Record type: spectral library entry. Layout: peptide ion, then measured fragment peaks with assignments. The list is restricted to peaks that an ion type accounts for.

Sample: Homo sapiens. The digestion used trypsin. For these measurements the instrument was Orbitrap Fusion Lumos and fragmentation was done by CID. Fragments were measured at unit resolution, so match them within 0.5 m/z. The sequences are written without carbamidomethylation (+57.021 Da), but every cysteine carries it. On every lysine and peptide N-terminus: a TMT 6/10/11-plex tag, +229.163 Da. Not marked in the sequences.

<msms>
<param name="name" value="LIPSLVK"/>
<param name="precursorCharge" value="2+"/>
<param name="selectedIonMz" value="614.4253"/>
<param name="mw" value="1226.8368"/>
<productMz>315.26 343.20 376.25 428.32 456.32 475.31 553.43 588.34 605.43 640.35 675.45 753.44 772.55 852.51 885.55</productMz>
<h>7 31 10 9 64 6 1 3 4 2 4 4 100 6 18</h>
<assignment>"a1" "b1" "y1" "a2" "b2" "y2" "b3" "y3" "precursor-H2O^2+" "b4" "y4" "b5" "y5" "b6" "y6"</assignment>
</msms>
Confidence: firm, 99%

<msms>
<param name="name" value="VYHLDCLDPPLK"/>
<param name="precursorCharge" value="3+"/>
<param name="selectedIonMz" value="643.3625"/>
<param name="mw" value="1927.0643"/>
<productMz>293.77 342.33 376.31 429.29 489.39 509.35 565.87 586.45 587.49 614.30 623.43 671.91 683.50 684.45 776.95 798.47 799.45 857.45 1245.55 1246.57</productMz>
<h>4 29 5 3 3 7 9 10 1 3 100 4 49 7 3 6 1 2 15 4</h>
<assignment>"y3^2+" "y4^2+" "y1" "b5^2+" "y2" "b6^2+" "b7^2+" "y3" "y3 iso1" "b8-H2O^2+" "b8^2+" "b9^2+" "y4" "y4 iso1" "b11^2+" "y5" "y5 iso1" "b5" "b8" "b8 iso1"</assignment>
</msms>
Confidence: firm, 99%

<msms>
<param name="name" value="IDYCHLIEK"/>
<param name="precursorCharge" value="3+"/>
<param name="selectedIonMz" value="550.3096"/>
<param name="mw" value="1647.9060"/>
<productMz>376.31 377.28 434.67 458.31 459.82 487.37 505.31 506.28 516.34 572.90 596.42 618.41 619.39 621.32 637.41 731.47 732.48 781.35 782.36 918.42 919.34</productMz>
<h>17 3 15 13 100 3 52 7 77 25 13 71 8 4 15 22 4 26 8 9 2</h>
<assignment>"y1" "y1 iso1" "y5^2+" "b2" "b5^2+" "y2-H2O" "y2" "y2 iso1" "b6^2+" "b7^2+" "y7^2+" "y3" "y3 iso1" "b3" "b8^2+" "y4" "y4 iso1" "b4" "b4 iso1" "b5" "b5 iso1"</assignment>
</msms>
Confidence: firm, 99%

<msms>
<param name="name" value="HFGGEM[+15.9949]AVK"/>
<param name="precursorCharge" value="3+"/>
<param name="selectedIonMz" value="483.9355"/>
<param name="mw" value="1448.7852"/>
<productMz>314.87 347.21 367.32 376.28 377.29 379.24 411.63 443.68 452.73 475.30 476.27 477.88 488.28 514.36 537.80 542.26 546.37 547.36 571.32 628.33 629.41 693.35 757.36</productMz>
<h>3 10 6 53 3 18 2 6 100 31 2 19 11 4 24 2 25 1 4 3 1 4 10</h>
<assignment>"b4^2+" "y4^2+" "b1" "y1" "y1 iso1" "b5^2+" "y5^2+" "b6-H2O^2+" "b6^2+" "y2" "y2 iso1" "precursor-H2O^3+" "b7^2+" "b2" "b8^2+" "y8^2+" "y3" "y3 iso1" "b3" "b4" "b4 iso1" "y4" "b5"</assignment>
</msms>
Confidence: firm, 99%